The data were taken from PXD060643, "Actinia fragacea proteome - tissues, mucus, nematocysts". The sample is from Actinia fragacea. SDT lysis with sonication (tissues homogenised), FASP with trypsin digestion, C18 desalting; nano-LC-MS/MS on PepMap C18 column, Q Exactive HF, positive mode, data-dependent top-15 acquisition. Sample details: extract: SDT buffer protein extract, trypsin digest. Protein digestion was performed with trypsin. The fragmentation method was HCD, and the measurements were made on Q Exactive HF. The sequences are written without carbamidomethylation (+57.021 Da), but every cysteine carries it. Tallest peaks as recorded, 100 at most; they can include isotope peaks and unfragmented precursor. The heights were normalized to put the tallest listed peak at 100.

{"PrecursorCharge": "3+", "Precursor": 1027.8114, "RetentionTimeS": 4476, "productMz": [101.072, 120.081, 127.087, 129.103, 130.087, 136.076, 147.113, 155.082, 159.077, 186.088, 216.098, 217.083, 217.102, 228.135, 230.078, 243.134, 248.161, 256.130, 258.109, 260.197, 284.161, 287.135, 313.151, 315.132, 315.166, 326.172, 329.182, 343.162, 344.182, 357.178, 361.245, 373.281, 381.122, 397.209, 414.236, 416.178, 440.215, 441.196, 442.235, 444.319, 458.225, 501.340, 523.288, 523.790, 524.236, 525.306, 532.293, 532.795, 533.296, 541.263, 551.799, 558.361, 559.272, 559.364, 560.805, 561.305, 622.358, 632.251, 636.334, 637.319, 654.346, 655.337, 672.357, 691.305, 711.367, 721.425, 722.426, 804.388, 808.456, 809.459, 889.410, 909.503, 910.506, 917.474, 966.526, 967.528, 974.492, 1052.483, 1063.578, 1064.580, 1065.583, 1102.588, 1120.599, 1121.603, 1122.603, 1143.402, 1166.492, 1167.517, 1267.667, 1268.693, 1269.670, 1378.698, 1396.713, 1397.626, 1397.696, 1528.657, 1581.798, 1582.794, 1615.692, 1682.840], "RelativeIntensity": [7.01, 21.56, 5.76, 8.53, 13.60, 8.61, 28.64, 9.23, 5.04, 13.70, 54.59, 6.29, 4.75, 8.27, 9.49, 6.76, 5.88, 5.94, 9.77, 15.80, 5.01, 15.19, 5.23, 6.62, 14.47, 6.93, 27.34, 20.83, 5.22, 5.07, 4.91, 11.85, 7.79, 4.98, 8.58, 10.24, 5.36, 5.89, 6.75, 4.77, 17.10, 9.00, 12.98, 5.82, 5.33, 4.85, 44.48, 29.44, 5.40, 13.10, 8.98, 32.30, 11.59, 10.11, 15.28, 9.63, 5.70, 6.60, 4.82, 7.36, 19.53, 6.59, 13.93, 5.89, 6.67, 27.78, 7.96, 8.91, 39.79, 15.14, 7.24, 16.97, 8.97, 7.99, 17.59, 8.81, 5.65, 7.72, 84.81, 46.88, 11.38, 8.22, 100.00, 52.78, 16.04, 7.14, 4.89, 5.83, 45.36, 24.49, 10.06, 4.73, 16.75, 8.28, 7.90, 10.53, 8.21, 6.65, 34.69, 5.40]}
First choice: TNLETLGCYMSETGQEFGPGTSYGGALIK, 99%
Modified residues: only the fixed ones | Calculated mass: 3080.4107 Da | Backbone bonds with an ion: 22 of 28 | Protein: Endophilin-B1-like isoform X1 (LOC116304926, A0A6P8IU63) | Position in protein: 104-132 | Precursor neutral mass: 3080.412 Da | Stretches of unproven order: T1-N2, G7-C8, Y9-E12, G14-Q15
Fragment assignments: Imm-Q (101.07); Imm-F (120.08); int(GP-CO) (127.09); y_1-H2O (129.10); y_1-NH3 (130.09); Imm-Y (136.08); y_1 (147.11); int(GP) (155.08); int(TG) (159.08); int(GQ) (186.09); b_2 (216.10); int(SE) (217.08); b_2 isotope (217.10); int(NL) (228.14); int(LE) (243.13); int(PGT) (256.13); int(QE) (258.11); y_2 (260.20); int(TGQ) (287.14); int(GPGT) (313.15); int(GQE) (315.13); int(LET-H2O) (326.17); b_3 (329.18); int(PGTS) (343.16); int(LET) (344.18); int(NLE) (357.18); y_3 (373.28); int(GCY) (381.12); int(ETGQ) (416.18); b_4-H2O (440.22); b_4-NH3 (441.20); y_4 (444.32); b_4 (458.23); y_5 (501.34); y_11-H2O(2+) (523.29); y_11-H2O(2+) isotope (523.79); y_11(2+) (532.29); y_11(2+) isotope (532.80); y_11(2+) 2nd isotope (533.30); b_5-H2O (541.26); y_12-H2O(2+) (551.80); y_6 (558.36); b_5 (559.27); y_6 isotope (559.36); y_12(2+) (560.81); y_12(2+) isotope (561.31); b_6-H2O (654.35); b_6 (672.36); b_7-H2O (711.37); y_7 (721.43); y_7 isotope (722.43); y_8 (808.46); y_8 isotope (809.46); b_8 (889.41); y_9 (909.50); y_9 isotope (910.51); y_10 (966.53); y_10 isotope (967.53); y_11 (1063.58); y_11 isotope (1064.58); y_11 2nd isotope (1065.58); y_12-H2O (1102.59); y_12 (1120.60); y_12 isotope (1121.60); y_12 2nd isotope (1122.60); b_10-NH3 (1166.49); y_13 (1267.67); y_14-H2O (1378.70); y_14 (1396.71); y_16 (1581.80); y_16 isotope (1582.79); y_17 (1682.84)